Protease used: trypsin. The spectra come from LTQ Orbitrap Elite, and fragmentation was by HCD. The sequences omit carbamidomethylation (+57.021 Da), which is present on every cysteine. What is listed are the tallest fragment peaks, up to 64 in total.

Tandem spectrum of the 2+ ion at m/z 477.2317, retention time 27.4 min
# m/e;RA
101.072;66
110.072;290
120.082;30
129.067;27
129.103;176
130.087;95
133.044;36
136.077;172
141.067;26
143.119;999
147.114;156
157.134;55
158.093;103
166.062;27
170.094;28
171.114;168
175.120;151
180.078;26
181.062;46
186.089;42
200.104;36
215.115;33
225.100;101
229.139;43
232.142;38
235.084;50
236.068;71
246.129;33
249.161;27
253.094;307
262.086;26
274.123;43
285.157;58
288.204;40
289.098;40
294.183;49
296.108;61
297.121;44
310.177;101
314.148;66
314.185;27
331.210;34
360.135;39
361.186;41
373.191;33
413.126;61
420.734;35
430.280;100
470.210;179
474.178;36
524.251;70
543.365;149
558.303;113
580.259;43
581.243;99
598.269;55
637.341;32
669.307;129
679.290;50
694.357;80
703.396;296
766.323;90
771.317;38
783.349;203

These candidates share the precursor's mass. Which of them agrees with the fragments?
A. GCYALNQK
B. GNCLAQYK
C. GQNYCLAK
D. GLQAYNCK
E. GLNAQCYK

GLNAQCYK (E). Matched b and y ions: 2 for A, 2 for B, 2 for C, 3 for D and 8 for E.

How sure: confident
Ion assignments:
  147.114 y1
  310.177 y2
  470.210 y3
  598.269 y4
  669.307 y5
  783.349 y6
  171.114 b2
  285.157 b3
  129.103 y1-H2O
  130.087 y1-NH3
  580.259 y4-H2O
  581.243 y4-NH3
  766.323 y6-NH3
  143.119 a2
  158.093 int(NA-CO)
  186.089 int(NA)
  200.104 int(AQ)
  289.098 int(QC)
  314.148 int(NAQ)
  360.135 int(AQC)
  474.178 int(NAQC)
  101.072 Q immonium
  133.044 C(cam) immonium
  136.077 Y immonium